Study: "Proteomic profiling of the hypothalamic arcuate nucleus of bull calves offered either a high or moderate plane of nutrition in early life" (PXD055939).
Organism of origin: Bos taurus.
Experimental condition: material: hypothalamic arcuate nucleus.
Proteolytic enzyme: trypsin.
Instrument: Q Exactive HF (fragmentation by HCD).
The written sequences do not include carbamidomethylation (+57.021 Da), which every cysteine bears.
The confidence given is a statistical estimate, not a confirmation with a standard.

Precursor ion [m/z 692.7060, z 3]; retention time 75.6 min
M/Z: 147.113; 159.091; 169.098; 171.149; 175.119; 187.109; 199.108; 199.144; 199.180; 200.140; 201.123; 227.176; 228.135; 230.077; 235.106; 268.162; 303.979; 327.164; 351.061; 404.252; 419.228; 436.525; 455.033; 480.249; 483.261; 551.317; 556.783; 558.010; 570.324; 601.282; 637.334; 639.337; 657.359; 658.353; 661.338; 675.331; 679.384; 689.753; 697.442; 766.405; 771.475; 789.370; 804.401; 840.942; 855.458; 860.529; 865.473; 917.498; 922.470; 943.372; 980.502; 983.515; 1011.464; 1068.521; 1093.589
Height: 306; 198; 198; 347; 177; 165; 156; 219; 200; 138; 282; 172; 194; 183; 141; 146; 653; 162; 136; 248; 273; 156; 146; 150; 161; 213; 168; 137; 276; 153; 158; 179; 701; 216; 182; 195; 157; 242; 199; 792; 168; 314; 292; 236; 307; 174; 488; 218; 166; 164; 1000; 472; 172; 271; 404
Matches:
1. KLGGDVSPTQIDVSQFGSLK | 99%
Chemical formula: C91H150N24O31
Monoisotopic mass: 2075.0899 Da
Intensity explained: 52%
Bond coverage: 11 of 19
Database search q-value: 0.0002
Measured neutral mass: 2075.096 Da
Stretches of unproven order: K1-V6, P8-T9, G17-L19
Annotated peaks: y(1) 147.11, int VS-H2O 169.10, int VS 187.11, int PT 199.11, int SL 201.12, int LGG 228.14, int GGD 230.08, int PTQ 327.16, y(4) 404.25, b(9)-H2O^2 419.23, b(10)-H2O^2 483.26, y(5) 551.32, b(6) 570.32, b(7)-H2O 639.34, b(7) 657.36, y(6) 679.38, y(7) 766.41, b(9) 855.46, y(8) 865.47, y(9) 980.50, b(10) 983.52, y(10) 1093.59